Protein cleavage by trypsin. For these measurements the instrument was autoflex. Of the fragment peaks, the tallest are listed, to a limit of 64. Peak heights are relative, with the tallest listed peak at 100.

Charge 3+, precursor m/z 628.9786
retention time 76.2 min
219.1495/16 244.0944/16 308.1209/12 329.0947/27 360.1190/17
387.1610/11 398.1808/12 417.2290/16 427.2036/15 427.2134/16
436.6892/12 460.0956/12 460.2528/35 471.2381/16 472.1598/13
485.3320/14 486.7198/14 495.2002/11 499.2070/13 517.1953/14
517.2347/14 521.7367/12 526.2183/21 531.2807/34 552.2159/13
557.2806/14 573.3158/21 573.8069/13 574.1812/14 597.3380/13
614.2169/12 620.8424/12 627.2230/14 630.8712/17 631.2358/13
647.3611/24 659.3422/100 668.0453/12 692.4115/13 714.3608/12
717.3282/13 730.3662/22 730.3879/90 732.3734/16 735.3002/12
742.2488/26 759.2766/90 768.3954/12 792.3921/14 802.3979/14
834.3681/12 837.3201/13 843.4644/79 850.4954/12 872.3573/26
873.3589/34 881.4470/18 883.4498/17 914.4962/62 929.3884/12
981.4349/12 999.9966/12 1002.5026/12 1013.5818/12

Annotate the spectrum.
460.25 y4, 531.28 y5 +A, 659.34 y6 +Q, 730.39 y7 +A, 843.46 y8 +L, 914.50 y9 +A, 1013.58 y10 +V, 244.09 b2 +NE, 759.28 b7, 872.36 b8 +L, 742.25 b7-NH3

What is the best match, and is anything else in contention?
NEEDAAELVALAQAVN[Deamidated]AR
Estimated probability: 0.90

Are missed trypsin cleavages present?
No missed sites.